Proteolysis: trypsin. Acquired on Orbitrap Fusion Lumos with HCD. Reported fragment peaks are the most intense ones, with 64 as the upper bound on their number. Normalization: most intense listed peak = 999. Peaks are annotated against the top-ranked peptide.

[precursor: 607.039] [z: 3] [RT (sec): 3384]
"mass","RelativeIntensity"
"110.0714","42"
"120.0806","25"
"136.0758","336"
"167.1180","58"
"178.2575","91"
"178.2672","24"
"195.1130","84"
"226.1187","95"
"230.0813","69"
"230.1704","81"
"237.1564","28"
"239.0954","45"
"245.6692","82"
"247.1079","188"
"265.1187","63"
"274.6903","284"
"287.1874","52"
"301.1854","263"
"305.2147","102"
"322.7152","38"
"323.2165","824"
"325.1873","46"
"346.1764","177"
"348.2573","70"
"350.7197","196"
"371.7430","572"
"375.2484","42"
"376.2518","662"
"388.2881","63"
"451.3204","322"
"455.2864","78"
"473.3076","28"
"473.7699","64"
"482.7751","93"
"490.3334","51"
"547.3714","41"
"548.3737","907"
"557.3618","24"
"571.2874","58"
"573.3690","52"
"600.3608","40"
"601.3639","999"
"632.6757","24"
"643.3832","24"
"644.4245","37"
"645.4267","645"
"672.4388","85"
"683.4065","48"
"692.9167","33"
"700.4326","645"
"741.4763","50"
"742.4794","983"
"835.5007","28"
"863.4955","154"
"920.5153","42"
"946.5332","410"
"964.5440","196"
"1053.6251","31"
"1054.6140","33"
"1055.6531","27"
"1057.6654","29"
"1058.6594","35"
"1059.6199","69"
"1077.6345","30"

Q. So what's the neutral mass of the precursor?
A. It comes to 1818.095 Da, via (m/z − 1.00728) × 3.

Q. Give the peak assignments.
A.
451.3204  y1 +K[TMTpro]
548.3737  y2 +P
274.6903  y2 2+
645.4267  y3 +P
323.2165  y3 2+
742.4794  y4 +P
371.7430  y4 2+
376.2518  b1 +[TMTpro]-A
473.3076  b2 +P
601.3639  b3 +Q
700.4326  b4 +V
863.4955  b5 +Y
964.5440  b6 +T
1077.6345  b7 +I
683.4065  b4-NH3
946.5332  b6-H2O
1059.6199  b7-H2O
348.2573  a1
573.3690  a3
672.4388  a4
835.5007  a5
167.1180  int PP-CO
195.1130  int PP
226.1187  int PQ
247.1079  int YT-H2O
265.1187  int YT
325.1873  int PQV
136.0758  imm(Y)
305.2147  cleaved tag

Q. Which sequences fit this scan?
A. [TMTpro]-APQVYTIPPPK[TMTpro]
Probability: 0.99
Other possibilities: none

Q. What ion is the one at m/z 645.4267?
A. m/z 645.4267 represents y3, namely the last 3 residues (PPK), charge 1+.

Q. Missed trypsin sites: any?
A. The peptide contains none.

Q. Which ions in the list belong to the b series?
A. b1, b2, b3, b4, b5, b6 and b7.